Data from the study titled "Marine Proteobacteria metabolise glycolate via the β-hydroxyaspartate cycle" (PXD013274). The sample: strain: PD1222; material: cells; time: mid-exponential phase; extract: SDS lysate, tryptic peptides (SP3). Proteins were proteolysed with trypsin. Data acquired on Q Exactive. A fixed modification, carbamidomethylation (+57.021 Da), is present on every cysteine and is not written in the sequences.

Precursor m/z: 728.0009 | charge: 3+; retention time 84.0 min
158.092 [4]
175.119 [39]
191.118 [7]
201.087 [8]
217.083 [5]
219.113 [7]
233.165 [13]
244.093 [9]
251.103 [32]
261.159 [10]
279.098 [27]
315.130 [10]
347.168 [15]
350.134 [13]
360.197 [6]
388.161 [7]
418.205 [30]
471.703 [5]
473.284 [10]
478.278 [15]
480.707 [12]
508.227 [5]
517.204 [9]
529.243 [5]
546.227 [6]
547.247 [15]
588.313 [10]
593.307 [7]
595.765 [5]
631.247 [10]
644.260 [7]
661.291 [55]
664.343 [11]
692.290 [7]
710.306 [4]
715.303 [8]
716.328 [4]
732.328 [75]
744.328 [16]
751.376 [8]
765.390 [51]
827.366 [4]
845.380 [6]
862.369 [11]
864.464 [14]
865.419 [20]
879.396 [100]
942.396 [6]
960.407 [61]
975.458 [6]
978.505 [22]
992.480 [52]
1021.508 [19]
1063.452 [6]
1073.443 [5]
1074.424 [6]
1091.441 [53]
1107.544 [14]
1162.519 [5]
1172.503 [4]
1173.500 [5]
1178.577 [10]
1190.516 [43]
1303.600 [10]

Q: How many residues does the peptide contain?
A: Its length is 19 residues.

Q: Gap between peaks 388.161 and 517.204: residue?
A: For a gap of 129.043, the match is glutamate (E), with residue mass 129.043.

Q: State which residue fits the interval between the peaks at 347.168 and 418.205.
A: Between the peaks lies a gap of 71.037, matching alanine (A), for which the residue mass is 71.037.

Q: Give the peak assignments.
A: y1 +R at 175.119, y3 +GD at 347.168, y4 +A at 418.205, y5 +E at 547.247, y6 +N at 661.291, y7 +A at 732.328, y8 +F at 879.396, y9 +I at 992.480, b2 +SY at 251.103, b3 +H at 388.161, b4 +E at 517.204, b5 +N at 631.247, b6 +L at 744.328, b7 +T at 845.380, b8 +D at 960.407, b8(2+) at 480.707, b9 +M at 1091.441, b9(2+) at 546.227, b10 +V at 1190.516, b10(2+) at 595.765, b11 +I at 1303.600, y1-NH3 at 158.092, y6-NH3 at 644.260, y7-NH3 at 715.303, y8-NH3 at 862.369, y9-NH3 at 975.458, b7-H2O at 827.366, b8-H2O at 942.396, b8-H2O(2+) at 471.703, b9-H2O at 1073.443, b9-NH3 at 1074.424, b10-H2O at 1172.503, b10-NH3 at 1173.500, a9 at 1063.452, a10 at 1162.519, int. FA-CO at 191.118, int. EA at 201.087, int. TD at 217.083, int. FA at 219.113, int. IF-CO at 233.165, int. EN at 244.093, int. IF at 261.159, int. ANE at 315.130

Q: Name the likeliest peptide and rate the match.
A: SYHENLTDMVIFANEAGDR
Confidence in the match: 0.99
Apparently also in the isolation window: DSNETDNAFGIGVNYDLGGAR/3 at m/z 729.00, with y4 at 360.197, y5 at 473.284, y6 at 588.313, y7 at 751.376, y8 at 865.419, y10 at 1021.508